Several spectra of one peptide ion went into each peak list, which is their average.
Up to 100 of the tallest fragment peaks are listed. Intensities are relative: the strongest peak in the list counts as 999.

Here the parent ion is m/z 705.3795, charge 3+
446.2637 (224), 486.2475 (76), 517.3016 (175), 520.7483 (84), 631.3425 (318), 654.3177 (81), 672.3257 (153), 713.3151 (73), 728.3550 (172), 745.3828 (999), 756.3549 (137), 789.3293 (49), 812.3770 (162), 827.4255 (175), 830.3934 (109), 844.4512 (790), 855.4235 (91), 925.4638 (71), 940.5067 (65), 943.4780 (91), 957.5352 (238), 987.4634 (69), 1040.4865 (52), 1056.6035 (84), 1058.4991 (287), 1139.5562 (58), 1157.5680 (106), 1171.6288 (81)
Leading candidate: VAVDTWGTIDVLVNNAGITR
Confidence in the match: 0.99
Elemental formula: C93H152N26O30
Calculated monoisotopic mass: 2113.1168 Da
Intensity explained: 90%
Bond coverage: 11 of 19
Assigned peaks: 446.2637 (y4); 486.2475 (b5); 517.3016 (y5); 631.3425 (y6); 654.3177 (b6-H2O); 672.3257 (b6); 728.3550 (y7-NH3); 745.3828 (y7); 812.3770 (b8-H2O); 827.4255 (y8-NH3); 830.3934 (b8); 844.4512 (y8); 925.4638 (b9-H2O); 940.5067 (y9-NH3); 943.4780 (b9); 957.5352 (y9); 1040.4865 (b10-H2O); 1056.6035 (y10); 1058.4991 (b10); 1139.5562 (b11-H2O); 1157.5680 (b11); 1171.6288 (y11)

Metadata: Sampled organism(s): Zea mays. MS2 fragmentation method: CID.